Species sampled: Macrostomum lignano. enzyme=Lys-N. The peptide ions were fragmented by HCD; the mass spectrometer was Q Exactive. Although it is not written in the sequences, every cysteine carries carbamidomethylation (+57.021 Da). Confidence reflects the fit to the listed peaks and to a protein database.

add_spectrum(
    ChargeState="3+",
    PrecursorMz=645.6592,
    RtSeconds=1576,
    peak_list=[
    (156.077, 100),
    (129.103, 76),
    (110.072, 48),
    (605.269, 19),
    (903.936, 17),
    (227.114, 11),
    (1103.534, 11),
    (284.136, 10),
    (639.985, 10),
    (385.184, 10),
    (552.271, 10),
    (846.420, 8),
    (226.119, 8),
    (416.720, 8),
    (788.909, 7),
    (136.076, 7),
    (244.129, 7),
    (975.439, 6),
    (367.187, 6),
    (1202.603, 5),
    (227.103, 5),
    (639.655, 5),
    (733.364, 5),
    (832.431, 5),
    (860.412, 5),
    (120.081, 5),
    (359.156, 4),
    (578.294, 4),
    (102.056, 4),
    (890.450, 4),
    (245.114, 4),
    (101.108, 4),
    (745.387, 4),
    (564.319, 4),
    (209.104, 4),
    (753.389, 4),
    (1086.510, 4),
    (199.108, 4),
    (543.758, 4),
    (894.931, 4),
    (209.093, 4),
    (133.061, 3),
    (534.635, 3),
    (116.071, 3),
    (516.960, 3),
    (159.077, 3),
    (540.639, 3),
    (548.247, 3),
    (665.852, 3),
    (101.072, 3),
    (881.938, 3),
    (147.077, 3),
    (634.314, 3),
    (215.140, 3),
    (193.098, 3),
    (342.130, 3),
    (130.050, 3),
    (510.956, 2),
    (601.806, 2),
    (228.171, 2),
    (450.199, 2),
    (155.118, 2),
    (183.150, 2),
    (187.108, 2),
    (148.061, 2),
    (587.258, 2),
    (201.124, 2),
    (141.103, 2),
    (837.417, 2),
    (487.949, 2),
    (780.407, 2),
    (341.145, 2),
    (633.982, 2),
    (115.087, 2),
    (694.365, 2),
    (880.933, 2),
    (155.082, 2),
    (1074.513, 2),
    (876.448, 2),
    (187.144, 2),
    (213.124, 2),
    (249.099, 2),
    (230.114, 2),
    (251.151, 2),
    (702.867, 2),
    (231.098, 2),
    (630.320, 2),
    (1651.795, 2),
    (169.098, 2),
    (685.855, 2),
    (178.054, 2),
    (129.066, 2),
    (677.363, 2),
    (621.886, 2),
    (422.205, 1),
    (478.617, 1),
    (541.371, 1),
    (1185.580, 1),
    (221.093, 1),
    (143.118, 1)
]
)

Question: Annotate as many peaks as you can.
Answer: 156.08 -> y1 +H | 227.11 -> y2 +A | 284.14 -> y3 +G | 385.18 -> y4 +T | 193.10 -> y4^2 | 548.25 -> y5 +Y | 605.27 -> y6 +G | 733.36 -> y7 +K | 367.19 -> y7^2 | 832.43 -> y8 +V | 416.72 -> y8^2 | 702.87 -> y13^2 | 753.39 -> y14^2 +T | 788.91 -> y15^2 +A | 846.42 -> y16^2 +D | 903.94 -> y17^2 +D | 244.13 -> b2 +KD | 359.16 -> b3 +D | 1103.53 -> b10 | 552.27 -> b10^2 | 1202.60 -> b11 +V | 601.81 -> b11^2 | 665.85 -> b12^2 +K | 694.37 -> b13^2 +G | 890.45 -> b17^2 | 209.10 -> y2-18 | 587.26 -> y6-18 | 837.42 -> y16-18^2 | 894.93 -> y17-18^2 | 226.12 -> b2-18 | 227.10 -> b2-17 | 341.15 -> b3-18 | 342.13 -> b3-17 | 1086.51 -> b10-17 | 543.76 -> b10-17^2 | 1185.58 -> b11-17 | 685.86 -> b13-17^2 | 881.94 -> b17-17^2 | 101.11 -> a1 | 639.66 -> precursor-18^3 | 639.99 -> precursor-17^3 | 101.07 -> internal GA-28 | 129.07 -> internal GA | 159.08 -> internal TG | 187.14 -> internal LT-28 | 215.14 -> internal LT | 221.09 -> internal GY | 228.17 -> internal VK | 230.11 -> internal TGA | 110.07 -> imm(H) | 136.08 -> imm(Y)

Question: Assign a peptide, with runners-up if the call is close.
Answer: KDDATSRLTDVKGYTGAH
Assignment confidence: very strong, 99%

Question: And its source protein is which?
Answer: Tubulin polymerization-promoting protein family member 3 (A0A1I8GFU7), residues 521 to 538; it is shared, with other genes numbering 3.

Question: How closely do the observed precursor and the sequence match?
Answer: Calculation gives m/z 645.6571, hence an error of +3.3 ppm.

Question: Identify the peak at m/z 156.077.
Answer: At m/z 156.077 the ion is y1, which denotes the last residue (H), charge 1+.